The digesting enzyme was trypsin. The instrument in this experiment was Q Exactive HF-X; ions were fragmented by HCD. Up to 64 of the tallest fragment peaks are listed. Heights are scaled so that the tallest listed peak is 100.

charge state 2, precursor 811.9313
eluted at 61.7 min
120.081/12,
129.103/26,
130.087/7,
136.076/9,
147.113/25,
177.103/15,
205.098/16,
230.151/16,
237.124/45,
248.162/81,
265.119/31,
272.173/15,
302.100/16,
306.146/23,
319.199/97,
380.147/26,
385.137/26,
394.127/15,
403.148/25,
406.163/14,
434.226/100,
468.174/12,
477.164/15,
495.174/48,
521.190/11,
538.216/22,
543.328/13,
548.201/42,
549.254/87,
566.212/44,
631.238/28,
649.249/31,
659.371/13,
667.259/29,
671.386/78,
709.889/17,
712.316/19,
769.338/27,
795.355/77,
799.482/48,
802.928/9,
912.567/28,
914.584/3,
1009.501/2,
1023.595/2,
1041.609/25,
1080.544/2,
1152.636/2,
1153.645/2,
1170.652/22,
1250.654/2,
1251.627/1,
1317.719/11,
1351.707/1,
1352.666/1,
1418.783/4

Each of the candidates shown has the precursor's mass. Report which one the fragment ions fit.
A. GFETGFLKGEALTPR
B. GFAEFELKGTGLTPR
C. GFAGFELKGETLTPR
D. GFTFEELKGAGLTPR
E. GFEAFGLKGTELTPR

D
b and y ions that find a matching peak: 6 for A, 8 for B, 6 for C, 17 for D and 6 for E.

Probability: 99%
Matched peaks: 671.386 = y7; 799.482 = y8; 912.567 = y9; 1041.609 = y10; 306.146 = b3; 1170.652 = y11; 709.889 = y13(2+); 205.098 = b2; 177.103 = a2; 272.173 = y2; 406.163 = internal-FEE; 543.328 = y5; 659.371 = y12(2+); 120.081 = F immonium; 1317.719 = y12; 802.928 = prec-18(2+); 1418.783 = y13; 1009.501 = b9; 1153.645 = y11-18+i; 1152.636 = y11-18; 1080.544 = b10; 1023.595 = y10-18; 1250.654 = b12; 1351.707 = b13